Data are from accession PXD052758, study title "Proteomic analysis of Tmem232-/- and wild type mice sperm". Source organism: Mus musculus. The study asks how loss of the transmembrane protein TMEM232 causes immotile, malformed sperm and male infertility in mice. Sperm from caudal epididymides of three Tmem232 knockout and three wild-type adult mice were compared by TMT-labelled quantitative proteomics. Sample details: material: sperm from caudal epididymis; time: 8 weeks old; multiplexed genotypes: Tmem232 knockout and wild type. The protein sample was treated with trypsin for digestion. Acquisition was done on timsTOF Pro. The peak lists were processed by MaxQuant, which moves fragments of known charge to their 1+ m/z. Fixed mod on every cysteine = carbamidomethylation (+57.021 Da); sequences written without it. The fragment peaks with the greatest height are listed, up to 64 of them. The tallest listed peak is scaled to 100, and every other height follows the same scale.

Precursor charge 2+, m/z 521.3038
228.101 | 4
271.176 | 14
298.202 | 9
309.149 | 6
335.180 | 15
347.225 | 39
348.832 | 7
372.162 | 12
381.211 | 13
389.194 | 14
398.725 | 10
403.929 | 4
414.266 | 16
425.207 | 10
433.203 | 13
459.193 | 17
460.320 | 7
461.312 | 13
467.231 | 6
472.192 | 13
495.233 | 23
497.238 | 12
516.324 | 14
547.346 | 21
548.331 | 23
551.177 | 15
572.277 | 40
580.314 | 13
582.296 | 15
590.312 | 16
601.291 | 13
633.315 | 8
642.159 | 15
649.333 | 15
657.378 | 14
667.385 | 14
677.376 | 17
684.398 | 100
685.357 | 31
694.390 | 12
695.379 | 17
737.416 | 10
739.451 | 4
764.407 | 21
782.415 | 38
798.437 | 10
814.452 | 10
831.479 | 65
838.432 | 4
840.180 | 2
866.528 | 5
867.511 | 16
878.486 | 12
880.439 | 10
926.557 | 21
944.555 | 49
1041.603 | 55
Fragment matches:
- 347.225: y3 +SLK
- 460.320: y4 +L
- 547.346: y5 +S
- 684.398: y6 +H
- 831.479: y7 +F
- 944.555: y8 +L
- 582.296: b5
- 695.379: b6 +L
- 782.415: b7 +S
- 667.385: y6-NH3
- 814.452: y7-NH3
- 926.557: y8-H2O
- 677.376: b6-H2O
- 764.407: b7-H2O
- 1041.603: prec
- 372.162: internal FHS
What it could be: {"PLFHSLSLK": "almost certain, 99%"}
Bonds covered: 7 of 8
Protein match: Thioredoxin domain-containing protein 2 (Txndc2, Q6P902)
Residues: 450-458
Protein's organism: Mus musculus
Precursor neutral mass: 1040.593 Da